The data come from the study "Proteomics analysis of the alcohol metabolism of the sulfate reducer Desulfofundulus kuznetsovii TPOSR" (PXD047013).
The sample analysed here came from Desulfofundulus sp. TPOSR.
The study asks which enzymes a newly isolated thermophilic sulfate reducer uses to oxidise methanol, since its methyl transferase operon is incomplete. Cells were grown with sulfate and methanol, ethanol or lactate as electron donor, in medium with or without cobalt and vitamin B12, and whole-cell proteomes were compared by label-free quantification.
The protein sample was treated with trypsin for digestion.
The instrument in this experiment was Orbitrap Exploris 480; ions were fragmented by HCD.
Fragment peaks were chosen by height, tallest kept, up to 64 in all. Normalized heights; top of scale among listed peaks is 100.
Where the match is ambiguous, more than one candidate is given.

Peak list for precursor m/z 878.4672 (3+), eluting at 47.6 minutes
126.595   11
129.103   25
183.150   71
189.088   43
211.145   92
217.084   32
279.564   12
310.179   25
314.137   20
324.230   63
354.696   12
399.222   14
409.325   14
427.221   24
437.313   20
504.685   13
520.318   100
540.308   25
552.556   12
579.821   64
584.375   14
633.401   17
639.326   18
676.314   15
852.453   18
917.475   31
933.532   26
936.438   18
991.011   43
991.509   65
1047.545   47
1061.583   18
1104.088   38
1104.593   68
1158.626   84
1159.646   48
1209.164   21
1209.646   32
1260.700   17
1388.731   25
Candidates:
#1 SEPIIIFMADKTEPGAWNLPLYK - 99%
Mods: none
Monoisotopic mass: 2632.3611 Da
Bond coverage: 13 of 22
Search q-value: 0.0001
Annotation: y(2) (310.179), y(4) (520.318), y(5) (633.401), y(7) (933.532), y(9) (1061.583), y(10) (1158.626), y(10)^2 (579.821), y(12) (1388.731), y(16)^2 (917.475), y(17)^2 (991.011), y(18)^2 (1047.545), y(19)^2 (1104.088), y(21)^2 (1209.164), b(2) (217.084), b(3) (314.137), b(4) (427.221), b(5) (540.308), y(1)-18 (129.103), a(2) (189.088), int(PI-28) (183.150), int(PI) (211.145), int(PII) (324.230), int(PIII) (437.313), int(PGAWNL) (639.326), y(17)^2 13C (991.509), y(19)^2 13C (1104.593)